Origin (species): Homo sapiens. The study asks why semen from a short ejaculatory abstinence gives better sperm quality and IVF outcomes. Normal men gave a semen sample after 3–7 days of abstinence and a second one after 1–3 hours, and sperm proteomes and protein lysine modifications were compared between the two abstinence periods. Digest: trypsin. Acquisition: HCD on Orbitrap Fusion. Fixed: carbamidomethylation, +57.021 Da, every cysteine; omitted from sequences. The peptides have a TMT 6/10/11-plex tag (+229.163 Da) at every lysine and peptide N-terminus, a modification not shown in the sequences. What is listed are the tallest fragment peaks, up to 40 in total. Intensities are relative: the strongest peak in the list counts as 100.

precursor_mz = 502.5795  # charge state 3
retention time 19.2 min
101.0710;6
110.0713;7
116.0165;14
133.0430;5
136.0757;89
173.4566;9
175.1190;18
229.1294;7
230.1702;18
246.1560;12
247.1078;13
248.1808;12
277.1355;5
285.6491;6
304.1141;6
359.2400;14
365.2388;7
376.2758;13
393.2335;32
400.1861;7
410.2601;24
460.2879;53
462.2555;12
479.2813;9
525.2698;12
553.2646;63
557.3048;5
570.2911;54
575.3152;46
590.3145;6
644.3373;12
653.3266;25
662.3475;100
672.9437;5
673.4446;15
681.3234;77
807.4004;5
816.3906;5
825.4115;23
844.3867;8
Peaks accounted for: 175.1190: y1 +R, 246.1560: y2 +A, 359.2400: y3 +L, 460.2879: y4 +T, 575.3152: y5 +D, 662.3475: y6 +S, 825.4115: y7 +Y, 393.2335: b1 +Y, 553.2646: b2 +C, 681.3234: b3 +Q, 844.3867: b4 +Y, 229.1294: y2-NH3, 557.3048: y5-H2O, 644.3373: y6-H2O, 807.4004: y7-H2O, 365.2388: a1, 525.2698: a2, 653.3266: a3, 816.3906: a4, 304.1141: SDT internal, 101.0710: immonium Q, 133.0430: immonium C(cam), 136.0757: immonium Y, 230.1702: whole tag
Possible sequences: {"YCQYSDTLAR": "99%"}
Share of listed intensity explained: 75%; Bond coverage: 9 of 9; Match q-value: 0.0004; Protein match: Lysozyme-like protein 4 (LYZL4, Q96KX0); Residues: 130-139; Species: Homo sapiens; Residues the ladder does not order: none